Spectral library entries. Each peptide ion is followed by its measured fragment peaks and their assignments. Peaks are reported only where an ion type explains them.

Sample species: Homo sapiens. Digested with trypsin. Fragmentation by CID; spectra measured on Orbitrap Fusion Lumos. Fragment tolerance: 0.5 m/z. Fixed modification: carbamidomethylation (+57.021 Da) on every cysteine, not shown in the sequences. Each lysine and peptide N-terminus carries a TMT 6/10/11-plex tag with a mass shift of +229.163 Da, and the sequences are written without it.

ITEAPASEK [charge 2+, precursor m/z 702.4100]
315.22 (2038) "a1"
343.28 (3458) "b1"
359.23 (834) "y1-17"
376.28 (2784) "y1"
444.35 (1583) "b2"
505.33 (940) "y2"
545.36 (613) "a3"
573.36 (7135) "b3"
592.37 (1681) "y3"
616.40 (890) "a4"
644.35 (8679) "b4"
663.43 (1016) "y4"
742.41 (669) "y5-18"
760.43 (10000) "y5"
813.47 (990) "y6-18"
831.50 (4474) "y6"
943.53 (699) "y7-17"
960.48 (1094) "y7"
1028.55 (1099) "b8"
1061.60 (3564) "y8"
Confidence in the match: 99%

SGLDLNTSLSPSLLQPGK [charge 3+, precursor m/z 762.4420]
376.24 (350) "y1"
530.37 (10000) "y3"
531.33 (1935) "y3 iso1"
535.16 (1425) "y8^2"
578.46 (605) "y9^2"
609.50 (1285) "b10^2"
626.34 (1482) "y10-17^2 or y10-18^2"
641.39 (318) "y4-17"
658.37 (1489) "y4"
659.44 (608) "y4 iso1"
749.05 (3374) "b13-18^2"
771.56 (850) "y5"
772.43 (250) "y5 iso1"
805.62 (958) "b14-18^2"
814.79 (7246) "b14^2"
829.50 (334) "b6"
878.71 (3374) "b15^2"
930.47 (422) "b7"
1017.48 (231) "b8"
1068.59 (331) "y8"
1130.63 (1818) "b9"
1217.64 (2078) "b10"
1218.68 (1404) "b10 iso1"
Confidence in the match: 99%

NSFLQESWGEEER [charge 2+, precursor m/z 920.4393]
304.15 (1572) "y2"
344.20 (1569) "b1"
431.21 (1180) "b2"
433.20 (1453) "y3"
550.33 (989) "a3"
578.29 (2949) "b3"
579.30 (1466) "b3 iso1"
619.31 (1625) "y5"
691.41 (3782) "b4"
692.41 (2007) "b4 iso1"
805.41 (1714) "y6"
819.45 (3977) "b5"
875.38 (1044) "y7-17"
892.39 (5435) "y7"
912.30 (10000) "p-17^2"
948.50 (4412) "b6"
1018.55 (1060) "b7-17"
1021.48 (1820) "y8"
1035.57 (2020) "b7"
1132.50 (1040) "y9-17"
1149.54 (2410) "y9"
1204.64 (1379) "b8-17"
1221.56 (861) "b8"
1262.50 (1794) "y10"
1409.69 (1273) "y11"
1496.58 (787) "y12"
1536.74 (864) "b11"
Confidence in the match: 99%